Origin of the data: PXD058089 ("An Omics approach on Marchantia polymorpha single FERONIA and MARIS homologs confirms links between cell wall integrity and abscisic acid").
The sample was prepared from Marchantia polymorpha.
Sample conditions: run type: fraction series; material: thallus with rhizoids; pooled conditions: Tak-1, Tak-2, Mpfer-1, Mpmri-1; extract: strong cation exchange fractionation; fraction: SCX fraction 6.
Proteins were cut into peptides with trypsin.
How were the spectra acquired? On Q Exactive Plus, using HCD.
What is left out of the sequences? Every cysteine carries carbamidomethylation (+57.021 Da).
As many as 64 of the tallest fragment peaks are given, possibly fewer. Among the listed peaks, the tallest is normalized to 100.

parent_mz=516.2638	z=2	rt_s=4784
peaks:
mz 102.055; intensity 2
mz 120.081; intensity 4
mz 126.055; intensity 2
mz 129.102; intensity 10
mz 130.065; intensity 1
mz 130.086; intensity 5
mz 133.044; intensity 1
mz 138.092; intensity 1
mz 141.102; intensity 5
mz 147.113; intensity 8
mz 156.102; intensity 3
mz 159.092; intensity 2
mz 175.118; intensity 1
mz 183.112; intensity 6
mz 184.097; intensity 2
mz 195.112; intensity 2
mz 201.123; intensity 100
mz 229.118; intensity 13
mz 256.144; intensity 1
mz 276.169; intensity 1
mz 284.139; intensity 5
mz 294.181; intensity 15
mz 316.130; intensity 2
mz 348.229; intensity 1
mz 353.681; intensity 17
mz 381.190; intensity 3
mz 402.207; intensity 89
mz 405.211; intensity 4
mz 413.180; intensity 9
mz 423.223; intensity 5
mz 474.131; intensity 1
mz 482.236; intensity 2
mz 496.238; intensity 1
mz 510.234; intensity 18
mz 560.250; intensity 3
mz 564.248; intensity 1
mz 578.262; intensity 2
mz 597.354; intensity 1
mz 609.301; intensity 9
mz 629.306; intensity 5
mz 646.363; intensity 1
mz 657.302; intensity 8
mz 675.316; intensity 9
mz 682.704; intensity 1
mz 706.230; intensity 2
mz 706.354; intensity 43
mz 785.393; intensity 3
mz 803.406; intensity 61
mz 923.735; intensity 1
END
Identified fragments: y1 +K (147.113), y2 +F (294.181), y5 +PWE (706.354), y5++ (353.681), y6 +P (803.406), y6++ (402.207), b2 +DL (229.118), b4 +PP (423.223), b5 +W (609.301), y1-H2O (129.102), y1-NH3 (130.086), y2-H2O (276.169), y6-H2O (785.393), b4-H2O (405.211), a2 (201.123), internal-PP (195.112), internal-PW-CO (256.144), internal-PW (284.139), internal-WE (316.130), internal-PPW (381.190), internal-PWE (413.180), internal-PPWE (510.234), internal-PWEF (560.250), internal-PPWEF (657.302), immonium E (102.055), immonium F (120.081), immonium W (159.092)
Leading candidate: DLPPWEFK (prob. 0.99)
Formula: C51H70N10O13 | Theoretical neutral mass: 1030.5124 Da | Intensity explained: 90% | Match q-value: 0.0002